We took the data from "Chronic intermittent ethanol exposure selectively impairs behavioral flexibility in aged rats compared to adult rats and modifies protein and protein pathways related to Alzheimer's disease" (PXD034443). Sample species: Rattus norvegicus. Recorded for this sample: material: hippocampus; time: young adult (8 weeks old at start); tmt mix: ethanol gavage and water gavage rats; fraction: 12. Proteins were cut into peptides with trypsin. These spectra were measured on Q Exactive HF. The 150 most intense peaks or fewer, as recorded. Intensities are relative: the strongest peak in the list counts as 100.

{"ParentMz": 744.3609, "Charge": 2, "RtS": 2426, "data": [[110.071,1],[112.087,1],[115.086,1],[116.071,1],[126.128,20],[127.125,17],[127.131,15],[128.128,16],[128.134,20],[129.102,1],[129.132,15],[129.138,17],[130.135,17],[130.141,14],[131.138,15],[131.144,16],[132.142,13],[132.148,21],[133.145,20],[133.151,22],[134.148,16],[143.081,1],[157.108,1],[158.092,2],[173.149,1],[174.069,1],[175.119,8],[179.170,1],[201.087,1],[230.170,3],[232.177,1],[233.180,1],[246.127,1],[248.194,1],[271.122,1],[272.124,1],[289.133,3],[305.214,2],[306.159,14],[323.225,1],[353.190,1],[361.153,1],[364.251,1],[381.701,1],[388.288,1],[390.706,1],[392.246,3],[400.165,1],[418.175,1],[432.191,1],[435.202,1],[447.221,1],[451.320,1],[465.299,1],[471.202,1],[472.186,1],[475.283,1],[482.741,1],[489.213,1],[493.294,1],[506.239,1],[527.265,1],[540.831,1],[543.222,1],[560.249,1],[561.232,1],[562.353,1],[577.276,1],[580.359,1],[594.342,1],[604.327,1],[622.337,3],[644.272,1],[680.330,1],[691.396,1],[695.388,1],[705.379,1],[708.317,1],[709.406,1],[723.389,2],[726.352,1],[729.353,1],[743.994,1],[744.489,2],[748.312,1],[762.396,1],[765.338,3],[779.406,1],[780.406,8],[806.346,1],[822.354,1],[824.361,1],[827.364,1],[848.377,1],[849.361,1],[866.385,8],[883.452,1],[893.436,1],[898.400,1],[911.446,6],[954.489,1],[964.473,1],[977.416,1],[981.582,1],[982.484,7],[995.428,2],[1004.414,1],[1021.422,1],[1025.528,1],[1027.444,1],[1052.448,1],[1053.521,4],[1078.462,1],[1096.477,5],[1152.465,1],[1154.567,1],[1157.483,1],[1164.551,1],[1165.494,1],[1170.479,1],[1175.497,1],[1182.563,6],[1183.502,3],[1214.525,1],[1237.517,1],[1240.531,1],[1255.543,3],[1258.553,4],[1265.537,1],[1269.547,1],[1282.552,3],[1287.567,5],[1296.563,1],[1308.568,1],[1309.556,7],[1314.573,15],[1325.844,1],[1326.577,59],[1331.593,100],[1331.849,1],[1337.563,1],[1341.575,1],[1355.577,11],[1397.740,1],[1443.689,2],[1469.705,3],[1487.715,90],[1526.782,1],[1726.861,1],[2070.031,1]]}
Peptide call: (tmtpro)-STETGMAAEMR - confident
Mods: a TMTpro tag on the N-terminus
Elemental formula: C53[13C]7H103N15[15N]2O22S2
Error: -0.5 ppm
Share of listed intensity explained: 64%
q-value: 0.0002
Organism: Rattus norvegicus
Residues the ladder does not order: none
Annotation:
1487.715  p
133.151  tag reporter
132.148  tag reporter
133.145  tag reporter
126.128  tag reporter
128.134  tag reporter
129.138  tag reporter
127.125  tag reporter
130.135  tag reporter
131.144  tag reporter
128.128  tag reporter
134.148  tag reporter
131.138  tag reporter
127.131  tag reporter
129.132  tag reporter
306.159  y2
130.141  tag reporter
132.142  tag reporter
866.385  y8
175.119  y1
780.406  b5
982.484  b7
911.446  b6
1182.563  b9
1096.477  y10
1053.521  b8
392.246  b1
765.338  y7
622.337  b3
289.133  y2-NH3
995.428  y9
158.092  y1-NH3
305.214  intact tag
723.389  b4
883.452  a6
506.239  y4
577.276  y5
493.294  b2
594.342  a3
762.396  b5-H2O
708.317  y6
364.251  a1
435.202  y3
1154.567  a9
489.213  y4-NH3
112.087  imm(R-NH3)
748.312  y7-NH3
418.175  y3-NH3
1078.462  y10-H2O
849.361  y8-NH3
848.377  y8-H2O
954.489  a7
560.249  y5-NH3
272.124  int. AAE
157.108  y1-H2O
977.416  y9-H2O
361.153  int. TGMA
465.299  a2
695.388  a4
893.436  b6-H2O
1025.528  a8
604.327  b3-H2O
705.379  b4-H2O
475.283  b2-H2O
1164.551  b9-H2O
964.473  b7-H2O